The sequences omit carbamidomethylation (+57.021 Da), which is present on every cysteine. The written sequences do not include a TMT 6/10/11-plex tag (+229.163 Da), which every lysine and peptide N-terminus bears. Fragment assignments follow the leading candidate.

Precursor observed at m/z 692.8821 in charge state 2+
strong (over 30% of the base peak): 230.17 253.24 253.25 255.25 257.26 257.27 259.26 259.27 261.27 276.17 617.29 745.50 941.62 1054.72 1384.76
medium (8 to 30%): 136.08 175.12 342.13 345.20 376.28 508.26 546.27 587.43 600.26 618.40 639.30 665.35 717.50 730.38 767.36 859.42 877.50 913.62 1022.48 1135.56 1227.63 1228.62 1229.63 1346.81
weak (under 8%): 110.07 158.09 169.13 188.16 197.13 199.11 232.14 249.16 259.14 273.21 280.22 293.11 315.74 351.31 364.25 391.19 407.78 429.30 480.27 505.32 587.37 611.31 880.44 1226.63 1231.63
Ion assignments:
376.28: y1 +K
505.32: y2 +E
618.40: y3 +L
877.50: y5 +MQ
345.20: b1 +D
508.26: b2 +Y
639.30: b3 +M
767.36: b4 +Q
880.44: b5 +L
480.27: a2
611.31: a3
1384.76: precursor
136.08: Imm-Y
230.17: tag ion
Potential peptides:
  DYMQLEK - fairly confident
Monoisotopic mass: 1383.7474 Da; Matched intensity: 17%; Backbone bonds with an ion: 6 of 6; Stretches of unproven order: none

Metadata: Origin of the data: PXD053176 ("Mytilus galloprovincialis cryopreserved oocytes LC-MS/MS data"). The sample was taken from Mytilus galloprovincialis. Experimental condition: material: oocytes; multiplexed conditions: seawater control, DMSO 1.5 M, ethylene glycol 1.5 M, each cryoprotectant with flash freezing or monitored slow freezing; fraction: 4. Proteolysis: trypsin. Instrument | LTQ Orbitrap Elite.